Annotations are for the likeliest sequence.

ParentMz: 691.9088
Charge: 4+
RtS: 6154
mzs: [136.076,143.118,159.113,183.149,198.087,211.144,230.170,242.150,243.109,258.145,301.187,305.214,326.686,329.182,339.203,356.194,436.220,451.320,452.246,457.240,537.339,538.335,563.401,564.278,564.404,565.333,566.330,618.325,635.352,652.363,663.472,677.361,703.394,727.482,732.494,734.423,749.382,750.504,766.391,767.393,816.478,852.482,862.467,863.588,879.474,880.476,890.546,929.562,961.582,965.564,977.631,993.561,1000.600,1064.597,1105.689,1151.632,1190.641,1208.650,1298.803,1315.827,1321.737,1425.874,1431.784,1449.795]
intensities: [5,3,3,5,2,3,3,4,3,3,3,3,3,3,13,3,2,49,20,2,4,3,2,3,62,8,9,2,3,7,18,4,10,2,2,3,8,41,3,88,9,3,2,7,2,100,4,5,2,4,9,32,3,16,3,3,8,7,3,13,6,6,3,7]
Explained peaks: 451.320: y1 +K(tmtpro); 564.404: y2 +L; 663.472: y3 +V; 750.504: y4 +S; 863.588: y5 +L; 977.631: y6 +N; 1105.689: y7 +Q; 1315.827: y9 +PL; 452.246: b1 +(tmtpro)-M(ox); 565.333: b2 +I; 652.363: b3 +S; 767.393: b4 +D; 880.476: b5 +L; 993.561: b6 +I; 1064.597: b7 +A; 1151.632: b8 +S; 1208.650: b9 +G; 1321.737: b10 +I; 1449.795: b11 +Q; 732.494: y4-H2O; 1298.803: y9-NH3; 1425.874: y10-H2O; 703.394: b4-CH4SO; 749.382: b4-H2O; 816.478: b5-CH4SO; 862.467: b5-H2O; 929.562: b6-CH4SO; 1000.600: b7-CH4SO; 1190.641: b9-H2O; 1431.784: b11-H2O; 537.339: a2; 852.482: a5; 965.564: a6; 183.149: internal PL-CO; 211.144: internal PL; 242.150: internal IQ; 243.109: internal QN; 258.145: internal SGI; 329.182: internal IASG; 339.203: internal IQP; 356.194: internal LQN; 566.330: internal PLQNL; 305.214: intact tag
Top candidate: (tmtpro)-M(ox)ISDLIASGIQPLQNLSVLK(tmtpro), near certain
PTMs: a TMTpro tag on the N-terminus, oxidation on M1 and a TMTpro tag on K20 | Share of listed intensity explained: 91% | Bonds covered: 18 of 19 | Organism: Rattus norvegicus

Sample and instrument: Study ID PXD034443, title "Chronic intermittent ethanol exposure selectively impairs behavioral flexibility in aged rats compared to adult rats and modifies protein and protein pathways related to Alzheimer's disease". Derived from Rattus norvegicus. Recorded for this sample: material: hippocampus; time: young adult (8 weeks old at start); tmt mix: ethanol gavage and water gavage rats; fraction: 22. For digestion, trypsin was used. Instrument = Q Exactive HF.